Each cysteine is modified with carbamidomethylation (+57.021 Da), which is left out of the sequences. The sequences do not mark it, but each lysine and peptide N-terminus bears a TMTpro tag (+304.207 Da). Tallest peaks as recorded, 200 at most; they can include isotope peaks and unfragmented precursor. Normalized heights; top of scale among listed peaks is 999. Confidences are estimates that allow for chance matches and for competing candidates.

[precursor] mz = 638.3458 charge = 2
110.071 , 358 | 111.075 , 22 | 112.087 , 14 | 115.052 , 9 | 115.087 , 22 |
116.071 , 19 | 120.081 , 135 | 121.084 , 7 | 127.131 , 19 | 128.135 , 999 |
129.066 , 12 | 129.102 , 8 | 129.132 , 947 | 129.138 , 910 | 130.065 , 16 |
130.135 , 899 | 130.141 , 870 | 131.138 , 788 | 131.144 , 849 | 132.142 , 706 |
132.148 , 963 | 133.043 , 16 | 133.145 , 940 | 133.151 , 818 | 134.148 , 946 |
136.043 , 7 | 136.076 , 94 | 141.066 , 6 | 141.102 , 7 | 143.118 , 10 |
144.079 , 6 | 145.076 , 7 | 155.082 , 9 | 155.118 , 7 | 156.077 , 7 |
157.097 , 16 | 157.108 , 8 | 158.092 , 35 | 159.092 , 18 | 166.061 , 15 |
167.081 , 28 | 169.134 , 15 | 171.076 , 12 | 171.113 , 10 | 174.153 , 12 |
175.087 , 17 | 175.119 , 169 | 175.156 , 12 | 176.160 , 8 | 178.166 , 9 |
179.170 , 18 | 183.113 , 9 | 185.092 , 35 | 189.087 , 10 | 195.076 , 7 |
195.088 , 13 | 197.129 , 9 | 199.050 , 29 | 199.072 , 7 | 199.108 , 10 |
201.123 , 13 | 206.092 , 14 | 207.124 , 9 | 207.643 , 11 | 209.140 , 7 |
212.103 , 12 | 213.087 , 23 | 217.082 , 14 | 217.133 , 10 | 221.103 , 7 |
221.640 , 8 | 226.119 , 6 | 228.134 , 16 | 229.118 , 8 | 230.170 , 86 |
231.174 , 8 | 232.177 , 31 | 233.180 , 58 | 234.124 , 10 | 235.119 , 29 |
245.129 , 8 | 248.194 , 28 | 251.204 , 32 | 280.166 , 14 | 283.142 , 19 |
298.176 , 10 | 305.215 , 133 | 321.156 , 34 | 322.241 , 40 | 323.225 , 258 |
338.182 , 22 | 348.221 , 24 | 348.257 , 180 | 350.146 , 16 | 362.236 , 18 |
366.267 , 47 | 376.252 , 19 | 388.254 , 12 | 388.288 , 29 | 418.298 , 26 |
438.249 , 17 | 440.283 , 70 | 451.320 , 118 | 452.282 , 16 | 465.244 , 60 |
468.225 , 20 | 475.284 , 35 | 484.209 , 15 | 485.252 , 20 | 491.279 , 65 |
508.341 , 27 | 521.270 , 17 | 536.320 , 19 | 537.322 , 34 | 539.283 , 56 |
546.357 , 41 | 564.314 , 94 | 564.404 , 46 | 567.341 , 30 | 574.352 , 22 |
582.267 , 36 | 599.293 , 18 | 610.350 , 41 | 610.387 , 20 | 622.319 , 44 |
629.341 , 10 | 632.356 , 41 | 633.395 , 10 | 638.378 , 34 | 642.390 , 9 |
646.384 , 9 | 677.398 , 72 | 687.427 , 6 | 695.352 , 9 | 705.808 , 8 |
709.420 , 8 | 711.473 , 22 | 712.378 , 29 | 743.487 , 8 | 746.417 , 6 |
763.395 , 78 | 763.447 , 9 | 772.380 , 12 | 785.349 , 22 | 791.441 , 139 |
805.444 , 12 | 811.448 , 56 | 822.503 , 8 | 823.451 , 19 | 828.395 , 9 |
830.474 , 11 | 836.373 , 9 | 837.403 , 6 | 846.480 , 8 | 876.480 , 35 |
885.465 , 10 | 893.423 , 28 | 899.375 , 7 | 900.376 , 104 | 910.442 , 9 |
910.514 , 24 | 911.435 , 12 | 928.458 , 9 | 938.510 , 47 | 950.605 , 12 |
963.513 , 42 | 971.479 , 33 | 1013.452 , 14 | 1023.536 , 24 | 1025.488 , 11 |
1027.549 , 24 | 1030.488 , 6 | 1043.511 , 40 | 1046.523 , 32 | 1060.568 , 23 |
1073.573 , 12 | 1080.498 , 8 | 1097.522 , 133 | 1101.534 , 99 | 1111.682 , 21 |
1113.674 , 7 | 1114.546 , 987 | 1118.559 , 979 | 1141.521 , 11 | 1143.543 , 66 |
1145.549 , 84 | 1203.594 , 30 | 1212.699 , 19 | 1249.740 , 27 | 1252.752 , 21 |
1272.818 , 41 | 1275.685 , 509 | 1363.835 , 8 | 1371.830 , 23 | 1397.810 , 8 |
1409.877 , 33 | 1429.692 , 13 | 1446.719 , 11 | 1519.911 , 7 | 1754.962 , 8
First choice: CVLNFYR
Est. probability: 0.99
Molecular formula: C52[13C]7H91N13[15N]2O14S
Calculated monoisotopic mass: 1274.6766 Da
Mass error: +0.3 ppm
Intensity explained: 67%
Bonds covered: 6 of 6
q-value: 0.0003
From protein: A-type voltage-gated potassium channel KCND3 (Kcnd3, Q62897)
Residues: 93-99
Taxon: Rattus norvegicus
Observed mass: 1274.677 Da
Peak identities: 112.087 (Imm-R-NH3), 120.081 (Imm-F), 121.084 (Imm-F isotope), 127.131 (reporter), 128.135 (reporter), 129.132 (reporter), 129.138 (reporter), 130.135 (reporter), 130.141 (reporter), 131.138 (reporter), 131.144 (reporter), 132.142 (reporter), 132.148 (reporter), 133.043 (Imm-C(cam)), 133.145 (reporter), 133.151 (reporter), 134.148 (reporter), 136.076 (Imm-Y), 157.108 (y1-H2O), 158.092 (y1-NH3), 175.119 (y1), 305.215 (whole tag), 321.156 (y2-NH3), 338.182 (y2), 465.244 (b1), 468.225 (y3-NH3), 485.252 (y3), 536.320 (a2), 564.314 (b2), 582.267 (y4-NH3), 599.293 (y4), 629.341 (prec-H2O++), 677.398 (b3), 695.352 (y5-NH3), 712.378 (y5), 763.447 (a4), 791.441 (b4), 811.448 (y6), 910.514 (a5), 938.510 (b5), 1275.685 (prec)

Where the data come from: Source organism: Rattus norvegicus. The sample: material: hippocampus; time: aged (70 weeks old at start); tmt mix: ethanol gavage and water gavage rats; fraction: 15. The protein sample was treated with trypsin for digestion. Instrument used: Q Exactive HF.